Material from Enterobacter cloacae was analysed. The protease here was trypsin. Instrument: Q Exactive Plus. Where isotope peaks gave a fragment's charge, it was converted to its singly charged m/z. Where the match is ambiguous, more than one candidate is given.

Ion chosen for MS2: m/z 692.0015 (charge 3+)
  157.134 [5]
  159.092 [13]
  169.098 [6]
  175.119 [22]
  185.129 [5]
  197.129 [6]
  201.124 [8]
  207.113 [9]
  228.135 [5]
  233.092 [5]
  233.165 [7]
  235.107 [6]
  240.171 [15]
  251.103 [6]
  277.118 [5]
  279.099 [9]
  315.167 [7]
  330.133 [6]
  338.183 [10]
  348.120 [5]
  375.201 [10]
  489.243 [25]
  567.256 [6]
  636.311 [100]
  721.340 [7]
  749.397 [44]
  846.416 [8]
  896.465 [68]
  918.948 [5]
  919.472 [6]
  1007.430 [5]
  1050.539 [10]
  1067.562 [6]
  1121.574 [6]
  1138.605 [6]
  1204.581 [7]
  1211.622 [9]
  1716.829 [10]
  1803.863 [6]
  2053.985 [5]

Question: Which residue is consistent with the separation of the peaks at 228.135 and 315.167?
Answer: Peak-to-peak difference 87.032; matches serine (S), residue mass 87.032.

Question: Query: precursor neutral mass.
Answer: 2072.983 Da = 3 × (m/z − 1.00728).

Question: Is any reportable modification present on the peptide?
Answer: Yes, the following: carbamylation on K11.

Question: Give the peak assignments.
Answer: 175.12 y1 +R | 375.20 y3 +AE | 489.24 y4 +N | 636.31 y5 +F | 749.40 y6 +I | 896.47 y7 +F | 1067.56 y8 +K(+43.01) | 1138.61 y9 +A | 228.14 b3 +GGI | 315.17 b4 +S | 1007.43 b10 | 1050.54 y8-NH3 | 1121.57 y9-NH3 | 201.12 int(IS) | 207.11 int(SF-CO) | 235.11 int(SF) | 277.12 int(FE) | 330.13 int(EEA)

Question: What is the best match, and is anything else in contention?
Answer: {"GGISFESEEAK(+43.01)FIFNAER": "good"}

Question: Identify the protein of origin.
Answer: Ribonuclease R (rnr, A0A330GHU4), residues 425 to 442 (not unique: other genes encoding it, 1).

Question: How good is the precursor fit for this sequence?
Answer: Theoretical m/z 692.0007; mass error +1.1 ppm.

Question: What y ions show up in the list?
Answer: y1, y3, y4, y5, y6, y7, y8 and y9.

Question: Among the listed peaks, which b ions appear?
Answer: b3, b4 and b10.